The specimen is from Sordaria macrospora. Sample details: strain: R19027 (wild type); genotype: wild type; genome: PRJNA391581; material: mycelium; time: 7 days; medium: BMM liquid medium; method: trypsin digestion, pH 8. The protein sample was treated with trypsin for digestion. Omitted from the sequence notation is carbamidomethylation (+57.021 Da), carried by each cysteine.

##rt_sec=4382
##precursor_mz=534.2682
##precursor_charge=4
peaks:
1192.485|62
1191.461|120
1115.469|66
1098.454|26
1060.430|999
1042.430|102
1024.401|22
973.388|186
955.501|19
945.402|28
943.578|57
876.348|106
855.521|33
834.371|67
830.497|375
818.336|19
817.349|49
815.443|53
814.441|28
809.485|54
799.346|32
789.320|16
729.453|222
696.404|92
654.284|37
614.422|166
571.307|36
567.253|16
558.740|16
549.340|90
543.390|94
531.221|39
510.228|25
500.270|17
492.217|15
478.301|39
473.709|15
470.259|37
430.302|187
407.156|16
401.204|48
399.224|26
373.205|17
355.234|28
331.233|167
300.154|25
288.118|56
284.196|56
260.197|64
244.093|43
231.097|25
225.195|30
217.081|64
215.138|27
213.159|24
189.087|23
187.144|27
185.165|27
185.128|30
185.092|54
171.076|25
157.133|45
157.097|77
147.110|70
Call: SPSTHGSYQDMITDAIVALK
Estimated probability: 0.99
PTMs: none
Matched intensity: 75%
Neutral mass: 2133.044 Da
Ions assigned: 147.110 y1, 260.197 y2, 331.233 y3, 430.302 y4, 543.390 y5, 614.422 y6, 729.453 y7, 830.497 y8, 943.578 y9, 185.092 b2, 510.228 b5, 567.253 b6, 654.284 b7, 817.349 b8, 945.402 b9, 1060.430 b10, 1191.461 b11, 492.217 b5-H2O, 799.346 b8-H2O, 1042.430 b10-H2O, 157.097 a2, 157.133 internal AI-CO, 171.076 internal ST-H2O, 185.128 internal AI, 185.165 internal IV-CO, 187.144 internal IT-CO, 189.087 internal ST, 213.159 internal IV, 215.138 internal IT, 217.081 internal TD, 244.093 internal QD, 284.196 internal AIV, 288.118 internal TDA, 300.154 internal DAI, 355.234 internal AIVA, 399.224 internal DAIV, 401.204 internal ITDA, 407.156 internal YQD